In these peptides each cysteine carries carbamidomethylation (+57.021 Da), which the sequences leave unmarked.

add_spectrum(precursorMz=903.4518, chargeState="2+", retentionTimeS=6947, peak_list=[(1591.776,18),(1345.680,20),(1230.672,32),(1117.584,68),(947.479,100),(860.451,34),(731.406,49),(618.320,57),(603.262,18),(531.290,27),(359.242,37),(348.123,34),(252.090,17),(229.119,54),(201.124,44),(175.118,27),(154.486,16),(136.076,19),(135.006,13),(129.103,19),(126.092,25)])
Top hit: DLMTDLK[+42.0106]SEISGDLAR
ID confidence: 99%
Alternatives: -
PTMs: acetylation on K7; Matched intensity: 84%; Source protein: Annexin A6 (ANXA6, P08133); Protein's organism: Homo sapiens; Neutral mass: 1804.889 Da; Order not fixed by the main ion series: D1-L2, M3-T4, G12-D13, L14-A15
Fragment assignments: 947.479: y9+ | 1117.584: y10+ | 618.320: y6+ | 229.119: b2+ | 731.406: y7+ | 201.124: a2+ | 359.242: y3+ | 860.451: y8+ | 348.123: int(MTD) | 1230.672: y11+ | 175.118: y1+ | 531.290: y5+ | 126.092: immonium K(ac)-NH3 | 1345.680: y12+

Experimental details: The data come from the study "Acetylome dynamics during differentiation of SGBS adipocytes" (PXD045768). The sample comes from Homo sapiens. Experimental condition: strain: SGBS; material: differentiating adipocytes (cells); treatment: adipogenic differentiation; extract: acetyl-lysine immunoaffinity enriched peptides. Proteins were digested with trypsin. MS/MS acquired on Q Exactive HF.